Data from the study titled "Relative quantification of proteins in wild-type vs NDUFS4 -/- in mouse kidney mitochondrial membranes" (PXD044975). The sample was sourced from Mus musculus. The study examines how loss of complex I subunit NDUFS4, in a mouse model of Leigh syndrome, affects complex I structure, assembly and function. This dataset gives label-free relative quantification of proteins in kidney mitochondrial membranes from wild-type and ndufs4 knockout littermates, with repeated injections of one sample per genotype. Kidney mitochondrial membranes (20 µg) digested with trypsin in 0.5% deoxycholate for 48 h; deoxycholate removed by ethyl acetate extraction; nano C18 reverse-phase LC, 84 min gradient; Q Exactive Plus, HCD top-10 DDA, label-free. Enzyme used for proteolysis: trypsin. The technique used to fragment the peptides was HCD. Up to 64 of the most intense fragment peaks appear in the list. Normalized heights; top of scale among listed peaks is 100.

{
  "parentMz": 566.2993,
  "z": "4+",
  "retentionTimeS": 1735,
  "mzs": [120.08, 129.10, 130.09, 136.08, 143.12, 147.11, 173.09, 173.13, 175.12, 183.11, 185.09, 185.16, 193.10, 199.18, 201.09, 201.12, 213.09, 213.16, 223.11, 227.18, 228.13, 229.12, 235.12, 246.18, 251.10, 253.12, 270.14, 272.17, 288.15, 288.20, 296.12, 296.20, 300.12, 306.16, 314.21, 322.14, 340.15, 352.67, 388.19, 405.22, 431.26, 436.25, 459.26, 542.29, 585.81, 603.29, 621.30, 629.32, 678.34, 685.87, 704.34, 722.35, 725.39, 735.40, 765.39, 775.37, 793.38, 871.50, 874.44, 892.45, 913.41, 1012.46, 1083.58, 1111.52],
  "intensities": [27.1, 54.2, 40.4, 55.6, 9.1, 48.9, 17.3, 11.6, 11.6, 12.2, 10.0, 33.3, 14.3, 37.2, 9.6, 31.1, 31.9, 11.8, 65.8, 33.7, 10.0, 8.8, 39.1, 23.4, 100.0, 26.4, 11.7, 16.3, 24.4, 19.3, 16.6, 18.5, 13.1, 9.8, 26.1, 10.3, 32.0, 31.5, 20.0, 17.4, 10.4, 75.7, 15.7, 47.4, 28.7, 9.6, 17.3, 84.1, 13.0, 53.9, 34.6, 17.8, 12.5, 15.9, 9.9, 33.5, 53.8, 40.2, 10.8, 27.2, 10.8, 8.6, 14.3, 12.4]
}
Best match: HPAVSETAVISSPDPSRGEVVK, near certain, 99%
Modifications: none
Calculated monoisotopic mass: 2261.1652 Da
Matched intensity: 63%
Backbone bonds with an ion: 14 of 21
Neutral mass: 2261.168 Da
Specificity: one end was not made by the enzyme
Order not fixed by the main ion series: H1-P2, S5-E6, P13-D14, P15-E19
Annotated peaks: 129.10: y1-H2O; 130.09: y1-NH3; 147.11: y1; 173.09: int TA; 173.13: y3++; 183.11: int IS-H2O; 185.09: int SP; 185.16: int VI-CO; 201.12: int IS; 213.09: int PD; 213.16: int VI; 229.12: int EV; 235.12: b2; 246.18: y2; 288.15: b3-H2O; 300.12: int SPD; 306.16: b3; 352.67: b7-H2O++; 388.19: b8-H2O++; 405.22: b4; 436.25: y8++; 542.29: y10++; 585.81: y11++; 603.29: b6-H2O; 621.30: b6; 629.32: y12++; 685.87: y13++; 704.34: b7-H2O; 722.35: b7; 735.40: y14++; 765.39: a8; 775.37: b8-H2O; 793.38: b8; 871.50: y8; 874.44: b9-H2O; 892.45: b9; 1083.58: y10